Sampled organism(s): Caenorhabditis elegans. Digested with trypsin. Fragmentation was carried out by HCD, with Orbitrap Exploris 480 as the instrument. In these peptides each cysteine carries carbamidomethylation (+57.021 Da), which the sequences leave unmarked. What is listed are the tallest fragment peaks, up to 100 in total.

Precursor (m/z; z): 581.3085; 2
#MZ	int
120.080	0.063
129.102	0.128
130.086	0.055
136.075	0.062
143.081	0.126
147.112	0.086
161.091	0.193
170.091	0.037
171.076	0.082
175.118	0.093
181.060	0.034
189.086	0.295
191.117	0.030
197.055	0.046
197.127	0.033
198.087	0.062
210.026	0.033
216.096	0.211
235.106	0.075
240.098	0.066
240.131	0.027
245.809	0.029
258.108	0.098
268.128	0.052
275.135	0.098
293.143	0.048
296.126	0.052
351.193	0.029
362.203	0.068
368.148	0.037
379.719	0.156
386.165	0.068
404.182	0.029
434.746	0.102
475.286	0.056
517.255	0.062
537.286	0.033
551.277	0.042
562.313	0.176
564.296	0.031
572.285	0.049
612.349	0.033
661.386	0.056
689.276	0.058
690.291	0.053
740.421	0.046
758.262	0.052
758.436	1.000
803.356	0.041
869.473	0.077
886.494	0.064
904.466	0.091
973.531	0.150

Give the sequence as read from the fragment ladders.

Precursor m/z 581.3085 at 2+ works out to 1160.602 Da neutral mass.

y series, read from the C-terminus, starting from water plus a proton (19.018):
y1 147.112: +128.094 = K
y3 362.203: +215.091 = a gap, perhaps N + T, or Q + S
y4 475.286: +113.083 = L/I
y5 562.313: +87.027 = S
y6 661.386: +99.073 = V
y7 758.436: +97.050 = P
y8 886.494: +128.058 = Q
y9 973.531: +87.037 = S
From the last y ion up to MH+: 188.08 = a gap, perhaps G + M, or S + T

Take a proton (1.007) as the start and read the b series from the N-terminus:
b2 189.086: +188.079 = a gap, perhaps G + M, or S + T
b4 404.182: +215.096 = a gap, perhaps N + T, or Q + S

The steps fix {188.079}SQPVSL{215.091}K, where a mass stands for residues that they leave open. I and L are not distinguished.

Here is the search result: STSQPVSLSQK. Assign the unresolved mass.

Gap 188.079 -> ST (188.080)
Gap 215.091 -> SQ (215.091)
Its calculated mass is 1160.604 Da, and the precursor gives 1160.602.

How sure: 99%
Peaks accounted for: y1 (147.112), y3 (362.203), y4 (475.286), y5 (562.313), y6 (661.386), y7 (758.436), y7^2 (379.719), y8 (886.494), y9 (973.531), b2 (189.086), b4 (404.182), y1-18 (129.102), y1-17 (130.086), y7-18 (740.421), y8-17 (869.473), y8-18^2 (434.746), b2-18 (171.076), b3-18 (258.108), b4-18 (386.165), a2 (161.091), internal PV (197.127), internal SQ-18 (198.087), internal SQ (216.096)